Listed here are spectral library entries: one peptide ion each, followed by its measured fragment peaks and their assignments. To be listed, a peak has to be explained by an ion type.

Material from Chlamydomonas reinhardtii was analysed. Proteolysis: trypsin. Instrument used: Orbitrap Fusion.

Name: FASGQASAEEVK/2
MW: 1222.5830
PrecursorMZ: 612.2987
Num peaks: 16
120.081 74 immonium F
147.113 15 y(1)
191.118 88 a(2)
219.113 67 b(2)
246.181 19 y(2)
306.144 13 b(3)
375.222 14 y(3)
503.244 19 y(10)²⁺
603.293 28 precursor-H2O²⁺
662.335 49 y(6)
733.372 83 y(7)
844.405 14 y(8)-NH3
861.428 15 y(8)
918.452 31 y(9)
1005.484 100 y(10)
1076.520 18 y(11)
Conf.: firm, 99%

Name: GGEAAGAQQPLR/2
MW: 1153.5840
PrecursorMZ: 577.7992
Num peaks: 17
115.050 13 b(2)
175.119 11 y(1)
201.087 9 internal EA
216.098 10 a(3)
244.093 28 b(3)
297.118 7 b(4)-H2O
315.130 23 b(4)
368.156 10 b(5)-H2O
368.230 10 y(3)-NH3
385.255 20 y(3)
386.167 8 b(5)
513.315 15 y(4)
641.372 26 y(5)
712.410 21 y(6)
769.431 100 y(7)
840.468 37 y(8)
911.505 11 y(9)
Conf.: firm, 99%